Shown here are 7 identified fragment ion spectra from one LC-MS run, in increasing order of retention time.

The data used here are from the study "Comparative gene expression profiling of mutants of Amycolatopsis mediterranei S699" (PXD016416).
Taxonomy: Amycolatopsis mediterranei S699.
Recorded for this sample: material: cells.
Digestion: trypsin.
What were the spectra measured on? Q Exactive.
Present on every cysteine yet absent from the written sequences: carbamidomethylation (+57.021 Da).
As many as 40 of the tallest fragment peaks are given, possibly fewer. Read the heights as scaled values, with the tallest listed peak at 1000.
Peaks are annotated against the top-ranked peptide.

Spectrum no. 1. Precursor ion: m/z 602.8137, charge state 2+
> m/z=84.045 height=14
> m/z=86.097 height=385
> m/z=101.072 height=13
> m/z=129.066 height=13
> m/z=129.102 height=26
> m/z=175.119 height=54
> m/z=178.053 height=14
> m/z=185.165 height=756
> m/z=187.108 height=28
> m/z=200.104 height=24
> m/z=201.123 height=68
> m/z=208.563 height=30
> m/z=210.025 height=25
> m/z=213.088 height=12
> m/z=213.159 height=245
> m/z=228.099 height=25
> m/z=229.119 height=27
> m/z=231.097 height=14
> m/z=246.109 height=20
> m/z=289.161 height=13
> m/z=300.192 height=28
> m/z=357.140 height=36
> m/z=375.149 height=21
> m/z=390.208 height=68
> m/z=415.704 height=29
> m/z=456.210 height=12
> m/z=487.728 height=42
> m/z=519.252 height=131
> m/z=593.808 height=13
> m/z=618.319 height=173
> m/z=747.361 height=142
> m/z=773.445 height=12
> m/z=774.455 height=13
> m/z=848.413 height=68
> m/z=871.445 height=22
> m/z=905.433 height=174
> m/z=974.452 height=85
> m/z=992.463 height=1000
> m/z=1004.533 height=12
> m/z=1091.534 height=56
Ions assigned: 84.045 imm E-H2O, 86.097 imm L/I, 175.119 y1, 185.165 a2, 187.108 internal VS, 201.123 internal EV-CO, 213.088 internal TE-H2O, 213.159 b2, 228.099 internal SGT-H2O, 229.119 internal EV, 231.097 internal TE, 246.109 internal SGT, 289.161 y2, 300.192 b3, 375.149 internal SGTE, 390.208 y3, 415.704 y7-H2O++, 487.728 y9-H2O++, 519.252 y4, 593.808 prec-H2O++, 618.319 y5, 747.361 y6, 848.413 y7, 905.433 y8, 974.452 y9-H2O, 992.463 y9, 1091.534 y10
Leading candidate: LVSGTEVETNR
Conf.: 99%

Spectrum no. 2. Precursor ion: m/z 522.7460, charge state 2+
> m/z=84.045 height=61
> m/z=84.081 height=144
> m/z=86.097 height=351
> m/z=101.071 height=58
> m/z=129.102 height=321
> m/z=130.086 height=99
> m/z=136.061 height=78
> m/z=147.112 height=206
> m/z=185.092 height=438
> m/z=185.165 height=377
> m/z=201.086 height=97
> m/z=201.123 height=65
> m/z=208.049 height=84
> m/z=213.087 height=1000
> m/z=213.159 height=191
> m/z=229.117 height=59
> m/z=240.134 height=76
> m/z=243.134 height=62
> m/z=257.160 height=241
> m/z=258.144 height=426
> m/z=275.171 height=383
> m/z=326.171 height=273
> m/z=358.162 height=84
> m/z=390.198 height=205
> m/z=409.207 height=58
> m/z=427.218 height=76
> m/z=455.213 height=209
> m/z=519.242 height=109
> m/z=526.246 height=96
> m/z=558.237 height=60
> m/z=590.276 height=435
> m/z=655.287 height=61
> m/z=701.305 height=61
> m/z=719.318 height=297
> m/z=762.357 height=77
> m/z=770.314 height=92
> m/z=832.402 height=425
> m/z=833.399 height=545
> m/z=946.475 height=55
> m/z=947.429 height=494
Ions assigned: 84.045 imm E-H2O, 84.081 imm K-NH3, 86.097 imm L/I, 101.071 imm Q, 129.102 y1-H2O, 130.086 y1-NH3, 147.112 y1, 185.092 a2, 201.086 internal EA, 201.123 internal DL-CO, 213.087 b2, 229.117 internal DL, 243.134 internal LE, 257.160 y2-H2O, 258.144 y2-NH3, 275.171 y2, 326.171 b3, 358.162 internal DLE, 390.198 y3, 427.218 a4, 455.213 b4, 519.242 y4, 526.246 b5, 590.276 y5, 655.287 b6, 701.305 y6-H2O, 719.318 y6, 770.314 b7, 832.402 y7, 947.429 y8
Leading candidate: PDLEAEDQK
Conf.: 99%

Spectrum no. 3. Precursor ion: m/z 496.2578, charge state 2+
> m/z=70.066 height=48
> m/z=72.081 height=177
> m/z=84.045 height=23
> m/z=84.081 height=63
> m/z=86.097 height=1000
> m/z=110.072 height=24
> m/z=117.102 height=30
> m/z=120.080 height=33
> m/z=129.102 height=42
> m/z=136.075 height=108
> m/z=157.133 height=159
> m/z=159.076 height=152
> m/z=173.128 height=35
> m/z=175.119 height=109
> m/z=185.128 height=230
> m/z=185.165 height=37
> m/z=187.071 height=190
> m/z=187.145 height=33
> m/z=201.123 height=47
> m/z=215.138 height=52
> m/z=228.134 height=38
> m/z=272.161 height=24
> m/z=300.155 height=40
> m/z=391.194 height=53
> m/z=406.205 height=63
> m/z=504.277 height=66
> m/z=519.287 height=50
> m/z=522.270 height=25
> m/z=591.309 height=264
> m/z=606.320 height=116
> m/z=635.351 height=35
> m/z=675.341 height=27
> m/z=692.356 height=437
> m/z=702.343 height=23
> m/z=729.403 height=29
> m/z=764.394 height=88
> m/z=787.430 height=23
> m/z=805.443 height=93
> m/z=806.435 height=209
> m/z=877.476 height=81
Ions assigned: 84.045 imm E-H2O, 86.097 imm L/I, 157.133 internal AL-CO, 159.076 a2, 173.128 internal SL-CO, 175.119 y1, 185.128 internal AL, 187.071 b2, 187.145 internal LT-CO, 201.123 internal SL, 215.138 internal LT, 272.161 a3, 300.155 b3, 391.194 y3, 504.277 y4, 591.309 y5, 692.356 y6, 787.430 y7-H2O, 805.443 y7
Leading candidate: DALTSLSER
Conf.: 99%

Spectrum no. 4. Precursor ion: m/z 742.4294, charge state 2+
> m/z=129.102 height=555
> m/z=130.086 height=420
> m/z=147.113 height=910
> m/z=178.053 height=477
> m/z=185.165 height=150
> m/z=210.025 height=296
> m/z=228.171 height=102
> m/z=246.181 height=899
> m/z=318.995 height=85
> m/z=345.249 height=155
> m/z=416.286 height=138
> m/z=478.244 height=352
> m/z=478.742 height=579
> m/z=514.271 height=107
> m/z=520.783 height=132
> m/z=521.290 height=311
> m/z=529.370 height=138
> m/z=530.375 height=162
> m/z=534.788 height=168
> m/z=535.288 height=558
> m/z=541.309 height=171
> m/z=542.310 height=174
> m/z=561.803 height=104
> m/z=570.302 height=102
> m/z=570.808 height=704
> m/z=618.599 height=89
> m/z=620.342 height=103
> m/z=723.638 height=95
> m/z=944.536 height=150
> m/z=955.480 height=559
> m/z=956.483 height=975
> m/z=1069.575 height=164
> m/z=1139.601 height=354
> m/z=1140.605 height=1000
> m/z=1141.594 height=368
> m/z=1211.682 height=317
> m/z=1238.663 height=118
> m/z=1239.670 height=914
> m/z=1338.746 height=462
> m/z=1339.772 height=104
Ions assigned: 129.102 y1-H2O, 130.086 y1-NH3, 147.113 y1, 185.165 a2, 228.171 y2-H2O, 246.181 y2, 345.249 y3, 416.286 y4, 478.244 b9++, 520.783 y10-H2O++, 529.370 y5, 534.788 b10++, 541.309 b5, 570.302 b11++, 955.480 b9, 1139.601 b11, 1238.663 b12
Leading candidate: IVGRDPTTDIAVVK
Conf.: 90%

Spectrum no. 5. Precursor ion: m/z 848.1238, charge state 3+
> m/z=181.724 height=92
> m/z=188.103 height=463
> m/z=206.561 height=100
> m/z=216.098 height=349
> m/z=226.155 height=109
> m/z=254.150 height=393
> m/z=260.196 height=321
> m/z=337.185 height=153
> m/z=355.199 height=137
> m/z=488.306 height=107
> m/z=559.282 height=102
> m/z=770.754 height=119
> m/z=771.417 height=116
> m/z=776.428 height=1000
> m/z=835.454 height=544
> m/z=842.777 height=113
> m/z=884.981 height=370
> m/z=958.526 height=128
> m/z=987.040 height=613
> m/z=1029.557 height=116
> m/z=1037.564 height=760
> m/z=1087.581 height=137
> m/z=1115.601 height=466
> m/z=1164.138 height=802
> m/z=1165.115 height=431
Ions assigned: 188.103 a2, 216.098 b2, 254.150 internal PGV, 260.196 y2, 355.199 internal TPGV, 488.306 y4, 559.282 internal PGVTGF, 771.417 y14++, 835.454 y16++, 884.981 y17++, 958.526 y18++, 987.040 y19++, 1037.564 y20++, 1115.601 y22++, 1164.138 y23++
Leading candidate: NTPGVTGFVGATSRPSPLTVDEVLK
Conf.: 90%

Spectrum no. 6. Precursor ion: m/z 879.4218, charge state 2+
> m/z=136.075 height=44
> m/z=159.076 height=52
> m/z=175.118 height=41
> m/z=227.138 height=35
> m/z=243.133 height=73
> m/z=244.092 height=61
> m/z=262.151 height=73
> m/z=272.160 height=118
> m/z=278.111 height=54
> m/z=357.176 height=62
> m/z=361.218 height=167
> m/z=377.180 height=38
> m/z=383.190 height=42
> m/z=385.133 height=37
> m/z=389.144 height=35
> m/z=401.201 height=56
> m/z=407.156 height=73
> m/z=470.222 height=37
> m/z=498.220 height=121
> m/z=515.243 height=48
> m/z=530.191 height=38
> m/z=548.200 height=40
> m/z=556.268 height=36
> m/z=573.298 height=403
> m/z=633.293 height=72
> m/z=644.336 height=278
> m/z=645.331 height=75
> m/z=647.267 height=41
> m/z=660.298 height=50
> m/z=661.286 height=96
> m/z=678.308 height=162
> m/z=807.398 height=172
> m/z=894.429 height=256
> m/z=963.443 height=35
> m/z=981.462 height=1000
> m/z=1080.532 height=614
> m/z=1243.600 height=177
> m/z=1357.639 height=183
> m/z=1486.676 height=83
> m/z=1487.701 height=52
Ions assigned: 136.075 imm Y, 159.076 b2, 175.118 y1, 243.133 internal IE, 244.092 internal EN, 262.151 y2, 272.160 b3, 278.111 internal NY, 357.176 internal IEN, 361.218 y3, 377.180 internal NYV, 383.190 b4-H2O, 389.144 internal ENY-H2O, 401.201 b4, 407.156 internal ENY, 498.220 b5-NH3, 515.243 b5, 556.268 y5-NH3, 573.298 y5, 644.336 y6, 660.298 b6-H2O, 661.286 b6-NH3, 678.308 b6, 807.398 y7, 894.429 y8, 963.443 y9-H2O, 981.462 y9, 1080.532 y10, 1243.600 y11, 1357.639 y12, 1486.676 y13
Leading candidate: SAIENYVSSYAPDVSR
Conf.: 99%

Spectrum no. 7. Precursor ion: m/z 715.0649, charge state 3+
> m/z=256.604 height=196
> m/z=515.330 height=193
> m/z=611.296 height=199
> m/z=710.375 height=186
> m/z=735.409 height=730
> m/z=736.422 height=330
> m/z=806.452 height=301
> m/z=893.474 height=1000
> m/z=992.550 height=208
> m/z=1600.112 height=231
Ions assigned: 515.330 y5, 611.296 b6, 710.375 b7, 735.409 y7, 806.452 y8, 893.474 y9, 992.550 y10
Leading candidate: VPGDELVKDVVVSAGYAVLGR
Conf.: 90%